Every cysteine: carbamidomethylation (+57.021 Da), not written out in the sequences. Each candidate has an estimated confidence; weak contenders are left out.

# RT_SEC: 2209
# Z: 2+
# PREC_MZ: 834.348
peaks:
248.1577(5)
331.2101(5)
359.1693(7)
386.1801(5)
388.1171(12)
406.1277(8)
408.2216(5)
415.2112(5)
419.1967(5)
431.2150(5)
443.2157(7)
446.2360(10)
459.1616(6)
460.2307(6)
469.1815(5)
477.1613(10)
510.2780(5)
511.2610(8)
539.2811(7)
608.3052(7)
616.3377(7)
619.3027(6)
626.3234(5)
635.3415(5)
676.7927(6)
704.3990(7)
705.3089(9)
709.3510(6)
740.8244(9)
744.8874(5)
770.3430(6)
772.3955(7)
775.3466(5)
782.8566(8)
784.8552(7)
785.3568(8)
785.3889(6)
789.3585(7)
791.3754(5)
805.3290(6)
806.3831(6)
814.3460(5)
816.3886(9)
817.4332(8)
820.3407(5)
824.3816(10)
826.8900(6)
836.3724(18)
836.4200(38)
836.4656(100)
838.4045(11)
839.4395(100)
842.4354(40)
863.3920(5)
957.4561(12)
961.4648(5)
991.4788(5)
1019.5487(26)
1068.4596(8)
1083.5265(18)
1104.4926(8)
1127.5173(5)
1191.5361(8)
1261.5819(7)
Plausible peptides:
1. (ac)-SEM(ox)ASM(ox)DPEGIDGVR (prob. 0.99)
Molecular formula: C65H106N18O29S2
Calculated monoisotopic mass: 1666.6815 Da
Bonds covered: 9 of 14
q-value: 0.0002
Precursor neutral mass: 1666.681 Da
Residues the ladder does not order: S1-E2, P8-E9, G10-I11, G13-R15
Labelled peaks: 331.2101 y3, 388.1171 b3-H2O, 406.1277 b3, 446.2360 y4, 459.1616 b4-H2O, 477.1613 b4, 616.3377 y6, 705.3089 y13++, 842.4354 y8, 957.4561 y9, 1104.4926 y10, 1191.5361 y11

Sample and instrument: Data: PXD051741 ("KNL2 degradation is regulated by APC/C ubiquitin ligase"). In terms of species, the sample is from Arabidopsis thaliana. The sample: extract: IgG bead affinity purification, in-gel tryptic digest. Enzyme used for proteolysis: trypsin. Instrument | maXis.